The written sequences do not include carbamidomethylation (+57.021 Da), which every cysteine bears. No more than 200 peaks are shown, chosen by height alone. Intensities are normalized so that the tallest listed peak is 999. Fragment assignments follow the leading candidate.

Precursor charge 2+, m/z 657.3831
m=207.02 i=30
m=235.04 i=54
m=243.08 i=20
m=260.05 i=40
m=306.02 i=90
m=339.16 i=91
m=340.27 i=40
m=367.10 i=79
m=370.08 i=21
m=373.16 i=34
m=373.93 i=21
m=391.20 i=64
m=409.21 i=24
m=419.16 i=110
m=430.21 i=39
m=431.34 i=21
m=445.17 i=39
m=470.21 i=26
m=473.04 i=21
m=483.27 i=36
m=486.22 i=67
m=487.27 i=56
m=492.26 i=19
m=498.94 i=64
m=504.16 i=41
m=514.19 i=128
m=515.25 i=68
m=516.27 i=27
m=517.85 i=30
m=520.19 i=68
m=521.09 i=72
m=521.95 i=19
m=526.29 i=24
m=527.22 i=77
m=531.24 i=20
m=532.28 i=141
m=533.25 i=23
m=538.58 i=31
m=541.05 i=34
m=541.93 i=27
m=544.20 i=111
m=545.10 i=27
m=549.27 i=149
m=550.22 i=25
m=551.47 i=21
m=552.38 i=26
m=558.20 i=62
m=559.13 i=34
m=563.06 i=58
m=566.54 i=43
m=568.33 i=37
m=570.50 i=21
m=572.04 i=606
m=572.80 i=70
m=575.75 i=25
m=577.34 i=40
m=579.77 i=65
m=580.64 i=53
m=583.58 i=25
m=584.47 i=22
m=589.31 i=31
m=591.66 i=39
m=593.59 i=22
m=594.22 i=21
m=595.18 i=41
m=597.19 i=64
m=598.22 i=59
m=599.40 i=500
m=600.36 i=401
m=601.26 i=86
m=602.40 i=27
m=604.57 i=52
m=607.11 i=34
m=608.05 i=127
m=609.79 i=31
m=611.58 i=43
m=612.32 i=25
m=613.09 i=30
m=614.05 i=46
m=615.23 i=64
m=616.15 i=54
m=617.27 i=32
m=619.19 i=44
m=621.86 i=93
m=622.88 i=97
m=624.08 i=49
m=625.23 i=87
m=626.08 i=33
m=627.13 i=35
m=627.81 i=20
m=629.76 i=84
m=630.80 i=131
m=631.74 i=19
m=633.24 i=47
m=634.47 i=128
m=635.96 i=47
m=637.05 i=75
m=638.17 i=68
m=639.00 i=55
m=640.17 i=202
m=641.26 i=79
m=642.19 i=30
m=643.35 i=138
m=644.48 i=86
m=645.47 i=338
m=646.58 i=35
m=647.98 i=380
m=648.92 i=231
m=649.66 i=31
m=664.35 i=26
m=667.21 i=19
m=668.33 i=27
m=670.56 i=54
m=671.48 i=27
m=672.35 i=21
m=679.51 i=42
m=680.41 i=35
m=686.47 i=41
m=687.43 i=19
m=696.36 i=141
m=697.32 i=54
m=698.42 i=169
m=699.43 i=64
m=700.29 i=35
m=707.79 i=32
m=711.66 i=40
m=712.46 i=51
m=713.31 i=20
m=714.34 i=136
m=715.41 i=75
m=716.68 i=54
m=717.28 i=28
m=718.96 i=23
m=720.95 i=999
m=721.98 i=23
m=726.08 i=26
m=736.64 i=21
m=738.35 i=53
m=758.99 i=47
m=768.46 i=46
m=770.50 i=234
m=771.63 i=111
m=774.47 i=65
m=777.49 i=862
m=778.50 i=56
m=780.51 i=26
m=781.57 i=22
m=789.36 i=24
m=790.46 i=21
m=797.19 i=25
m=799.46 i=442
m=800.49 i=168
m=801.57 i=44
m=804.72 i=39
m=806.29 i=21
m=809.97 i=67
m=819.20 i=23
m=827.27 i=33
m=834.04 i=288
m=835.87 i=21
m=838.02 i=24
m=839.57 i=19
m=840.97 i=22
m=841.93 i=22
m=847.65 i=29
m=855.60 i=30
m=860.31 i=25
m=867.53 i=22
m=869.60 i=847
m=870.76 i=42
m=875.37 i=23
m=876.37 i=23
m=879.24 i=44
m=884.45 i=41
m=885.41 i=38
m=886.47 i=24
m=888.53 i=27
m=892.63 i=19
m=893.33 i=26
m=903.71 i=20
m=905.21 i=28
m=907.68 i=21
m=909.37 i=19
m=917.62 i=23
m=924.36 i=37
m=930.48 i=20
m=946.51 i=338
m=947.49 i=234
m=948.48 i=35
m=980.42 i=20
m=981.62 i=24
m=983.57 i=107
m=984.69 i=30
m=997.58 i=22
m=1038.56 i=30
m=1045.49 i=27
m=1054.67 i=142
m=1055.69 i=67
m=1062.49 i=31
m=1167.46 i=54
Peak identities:
y4+ 430.21
b4+ 445.17
b5-NH3+ 527.22
b5+ 544.20
b5+ M+1 545.10
y6+ 600.36
y6+ M+1 601.26
y12++ 608.05
parent-H2O++ 647.98
b7-H2O+ 696.36
b7+ 714.34
b7+ M+1 715.41
y8+ 770.50
y8+ M+1 771.63
y9+ 869.60
y9+ M+1 870.76
b9+ 884.45
y10+ 983.57
y10+ M+1 984.69
b10+ 997.58
y11+ 1054.67
y11+ M+1 1055.69
Peptide: VCANVLGGLLGLK 0.50; LGVCANVLNLLK 0.45
The fragments do not clearly separate these candidates.

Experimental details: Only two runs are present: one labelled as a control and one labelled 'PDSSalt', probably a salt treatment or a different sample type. For digestion, trypsin was used. Fragmentation = CID. Low-resolution MS/MS; allow 0.5 m/z on fragment masses.